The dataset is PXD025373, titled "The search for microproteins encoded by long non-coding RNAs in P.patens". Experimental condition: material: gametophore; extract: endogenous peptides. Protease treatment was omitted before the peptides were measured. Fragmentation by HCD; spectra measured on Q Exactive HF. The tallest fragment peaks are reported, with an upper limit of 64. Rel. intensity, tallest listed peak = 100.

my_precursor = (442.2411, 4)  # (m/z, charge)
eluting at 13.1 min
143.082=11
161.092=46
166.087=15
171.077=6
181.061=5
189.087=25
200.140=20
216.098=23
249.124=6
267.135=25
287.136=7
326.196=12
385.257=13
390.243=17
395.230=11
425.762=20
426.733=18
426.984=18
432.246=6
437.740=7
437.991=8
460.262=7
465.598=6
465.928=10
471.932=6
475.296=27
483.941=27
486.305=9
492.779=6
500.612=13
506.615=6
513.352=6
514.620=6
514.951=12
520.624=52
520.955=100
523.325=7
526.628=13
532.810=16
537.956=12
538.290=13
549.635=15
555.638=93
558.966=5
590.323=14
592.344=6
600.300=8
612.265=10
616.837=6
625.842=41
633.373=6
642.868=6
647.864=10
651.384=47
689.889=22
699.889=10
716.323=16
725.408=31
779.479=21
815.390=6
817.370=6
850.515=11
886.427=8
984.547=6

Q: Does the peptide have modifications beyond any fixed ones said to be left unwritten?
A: None.

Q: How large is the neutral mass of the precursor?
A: 1764.935 Da, i.e. (m/z − 1.00728) × 4.

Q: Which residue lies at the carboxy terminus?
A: F, that is, phenylalanine.

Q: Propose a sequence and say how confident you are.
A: TSQAKADDVAKGAKKTF (prob. 99%)

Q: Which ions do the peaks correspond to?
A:
166.09: y1 +F
267.14: y2 +T
395.23: y3 +K
523.33: y4 +K
651.38: y6 +GA
326.20: y6²⁺
779.48: y7 +K
390.24: y7²⁺
850.52: y8 +A
425.76: y8²⁺
475.30: y9²⁺ +V
532.81: y10²⁺ +D
590.32: y11²⁺ +D
625.84: y12²⁺ +A
689.89: y13²⁺ +K
460.26: y13³⁺
725.41: y14²⁺ +A
483.94: y14³⁺
526.63: y15³⁺ +Q
555.64: y16³⁺ +S
189.09: b2 +TS
817.37: b8
500.61: b15³⁺
249.12: y2-H2O
633.37: y6-H2O
616.84: y12-H2O²⁺
171.08: b2-H2O
161.09: a2
437.74: p-H2O⁴⁺
437.99: p-NH3⁴⁺
200.14: int AK
216.10: int SQ
287.14: int SQA
385.26: int KGAK

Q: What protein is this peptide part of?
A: Uncharacterized protein (LOC112281944, A9RJU4), residues 193 to 209.